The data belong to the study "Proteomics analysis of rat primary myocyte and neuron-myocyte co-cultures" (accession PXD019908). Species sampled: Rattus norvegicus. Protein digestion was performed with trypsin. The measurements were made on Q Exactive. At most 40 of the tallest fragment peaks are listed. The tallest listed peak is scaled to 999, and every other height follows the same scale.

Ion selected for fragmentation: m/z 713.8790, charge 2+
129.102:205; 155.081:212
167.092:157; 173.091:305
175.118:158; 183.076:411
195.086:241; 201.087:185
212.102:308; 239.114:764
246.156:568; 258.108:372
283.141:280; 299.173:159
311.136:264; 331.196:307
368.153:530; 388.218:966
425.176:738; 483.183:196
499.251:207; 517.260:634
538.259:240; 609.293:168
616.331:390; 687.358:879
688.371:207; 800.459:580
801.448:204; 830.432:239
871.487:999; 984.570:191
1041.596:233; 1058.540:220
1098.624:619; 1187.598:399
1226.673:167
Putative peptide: EAGAGGLAIAVEGPSK, 99%
Chemical formula: C61H103N17O22
Theoretical neutral mass: 1425.7464 Da
Backbone bonds with an ion: 9 of 15
Protein's organism: Rattus norvegicus
Observed mass: 1425.743 Da
Residues whose order the peaks leave open: E1-A2, A4-G5, A8-A10, P14-K16
Explained peaks: 129.102: y1-H2O; 155.081: int GP; 173.091: a2; 183.076: b2-H2O; 201.087: b2; 258.108: b3; 299.173: int AGGL; 311.136: b4-H2O; 331.196: y3; 368.153: b5-H2O; 388.218: y4; 425.176: b6-H2O; 499.251: y5-H2O; 517.260: y5; 538.259: b7-H2O; 609.293: b8-H2O; 616.331: y6; 871.487: y9; 984.570: y10; 1041.596: y11; 1226.673: y14